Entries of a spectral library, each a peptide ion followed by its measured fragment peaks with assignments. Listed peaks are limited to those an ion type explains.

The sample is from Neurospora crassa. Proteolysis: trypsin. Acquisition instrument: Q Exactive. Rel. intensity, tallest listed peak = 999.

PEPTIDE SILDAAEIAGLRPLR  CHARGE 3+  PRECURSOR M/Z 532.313
- [102.06,140] [Imm-E]
- [112.09,167] [Imm-R-NH3]
- [158.09,99] [y1-NH3]
- [173.13,999] [a2]
- [175.12,554] [y1]
- [201.12,302] [b2]
- [258.11,38] [int DAA]
- [272.13,38] [int AAE]
- [288.20,36] [y2]
- [300.15,82] [int LDA]
- [385.26,45] [y3]
- [387.15,40] [int DAAE]
- [448.30,82] [y8²⁺]
- [512.82,71] [y9²⁺]
- [548.34,100] [y10²⁺]
- [583.85,330] [y11²⁺]
- [641.37,200] [y12²⁺]
- [694.44,42] [y6-NH3]
- [697.91,232] [y13²⁺]
- [765.47,107] [y7-NH3]
Reliability: 99%

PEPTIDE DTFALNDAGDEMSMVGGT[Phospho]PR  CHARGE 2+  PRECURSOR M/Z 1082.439
- [120.08,452] [Imm-F]
- [157.13,37] [int AL-CO]
- [175.12,139] [y1]
- [185.13,46] [int AL]
- [189.09,37] [a2]
- [191.12,26] [int FA-CO]
- [199.07,68] [b2-H2O]
- [217.08,117] [b2]
- [219.11,81] [int FA]
- [221.13,41] [int TF-CO]
- [228.13,27] [int LN]
- [230.08,41] [int ND]
- [249.12,47] [int TF]
- [254.16,25] [y2-H2O]
- [255.15,35] [y2-NH3]
- [272.17,999] [y2]
- [301.12,40] [int NDA]
- [318.15,40] [int SMV]
- [320.16,49] [int TFA]
- [336.16,19] [a3]
- [343.16,40] [int LND]
- [346.14,431] [b3-H2O]
- [355.21,36] [y3-H3PO4]
- [364.15,284] [b3]
- [407.20,20] [a4]
- [412.23,41] [y4-H3PO4]
- [414.20,42] [int ALND]
- [417.17,37] [b4-H2O]
- [435.19,268] [b4]
- [469.25,165] [y5-H3PO4]
- [530.26,20] [b5-H2O]
- [548.27,35] [b5]
- [567.23,144] [y5]
- [568.32,48] [y6-H3PO4]
- [666.30,45] [y6]
- [699.36,31] [y7-H3PO4]
- [786.40,63] [y8-H3PO4]
- [797.34,23] [y7]
- [884.37,41] [y8]
- [917.44,43] [y9-H3PO4]
- [1046.48,50] [y10-H3PO4]
- [1144.46,19] [y10]
- [1218.53,82] [y12-H3PO4]
- [1289.56,52] [y13-H3PO4]
- [1316.51,23] [y12]
- [1404.60,26] [y14-H3PO4]
- [1518.63,43] [y15-H3PO4]
Reliability: 99%

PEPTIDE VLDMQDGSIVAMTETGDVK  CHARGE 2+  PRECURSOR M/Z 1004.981
- [101.07,211] [Imm-Q]
- [102.06,141] [Imm-E]
- [104.05,290] [Imm-M]
- [129.10,834] [y1-H2O]
- [130.09,148] [y1-NH3]
- [147.11,284] [y1]
- [185.16,549] [a2]
- [213.16,330] [b2]
- [246.18,298] [y2]
- [328.19,999] [b3]
- [375.13,161] [int DMQ]
- [418.23,225] [y4]
- [519.28,363] [y5]
- [648.32,153] [y6]
- [749.37,270] [y7]
- [880.41,236] [y8]
- [951.45,435] [y9]
- [1050.52,344] [y10]
Reliability: 99%